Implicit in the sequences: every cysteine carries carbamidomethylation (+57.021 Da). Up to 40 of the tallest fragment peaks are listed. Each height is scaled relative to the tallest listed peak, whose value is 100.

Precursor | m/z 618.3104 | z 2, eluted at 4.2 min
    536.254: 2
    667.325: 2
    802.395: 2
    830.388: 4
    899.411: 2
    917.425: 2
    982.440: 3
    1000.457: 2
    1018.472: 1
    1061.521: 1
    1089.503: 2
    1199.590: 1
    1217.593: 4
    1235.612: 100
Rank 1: RAGHSSAYSTAK
Probability correct: 0.90
Modified residues: none
Matched intensity: 92%
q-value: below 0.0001
Observed mass: 1234.606 Da
Peak assignments: 536.254 b11-H2O++, 667.325 b7+, 802.395 a8+, 830.388 b8+, 899.411 b9-H2O+, 917.425 b9+, 1000.457 b10-H2O+, 1018.472 b10+, 1089.503 b11+, 1235.612 precursor+

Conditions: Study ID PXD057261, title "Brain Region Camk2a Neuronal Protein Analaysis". The sample is from Mus musculus. Camk2a+ excitatory neurons in mice were labelled in vivo with a cell-type-specific BONCAT tool (mutant PheRS expressed under Camk2a-Cre), brain regions were dissected, and labelled nascent proteins were enriched and analysed by LC-MS. These runs compare cortex from a BONCAT transgenic mouse with a wild-type background control to identify labelled neuronal proteins. The sample: extract: BONCAT-labelled protein enrichment (DBCO beads). The digestion used trypsin. Data acquired on timsTOF Pro.